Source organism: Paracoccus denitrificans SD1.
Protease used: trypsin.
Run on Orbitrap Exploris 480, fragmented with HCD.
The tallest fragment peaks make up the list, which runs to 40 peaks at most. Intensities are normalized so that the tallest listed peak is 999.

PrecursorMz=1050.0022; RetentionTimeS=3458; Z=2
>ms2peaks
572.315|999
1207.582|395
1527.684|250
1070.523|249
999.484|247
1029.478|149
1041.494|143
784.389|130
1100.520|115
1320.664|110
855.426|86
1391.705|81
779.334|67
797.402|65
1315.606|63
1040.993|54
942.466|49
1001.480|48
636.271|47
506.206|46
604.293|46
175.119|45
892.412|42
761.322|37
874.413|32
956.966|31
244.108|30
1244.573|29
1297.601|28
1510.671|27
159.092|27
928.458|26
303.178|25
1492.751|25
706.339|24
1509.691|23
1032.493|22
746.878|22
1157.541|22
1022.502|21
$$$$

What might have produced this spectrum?
WGFDTTAIHAGSAPDPATGAR, 99%

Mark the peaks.
159.092 → imm. W
175.119 → y1
244.108 → b2
303.178 → y3
506.206 → b4
572.315 → y6
604.293 → y13^2
746.878 → y16^2
761.322 → b7-18
779.334 → b7
784.389 → y8
797.402 → y17^2
855.426 → y9
874.413 → b8-18
892.412 → b8
928.458 → y19^2
942.466 → y10
956.966 → y20^2
999.484 → y11
1001.480 → a9
1029.478 → b9
1040.993 → precursor-18^2
1041.494 → precursor-17^2
1070.523 → y12
1100.520 → b10
1157.541 → b11
1207.582 → y13
1244.573 → b12
1297.601 → b13-18
1315.606 → b13
1320.664 → y14
1391.705 → y15
1492.751 → y16
1527.684 → b15

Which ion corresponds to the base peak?
m/z 572.315 is assigned as y6, that is, the last 6 residues (PATGAR), charge 1+.

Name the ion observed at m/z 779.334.
Peak m/z 779.334 -> b7: the first 7 residues (WGFDTTA), charge 1+.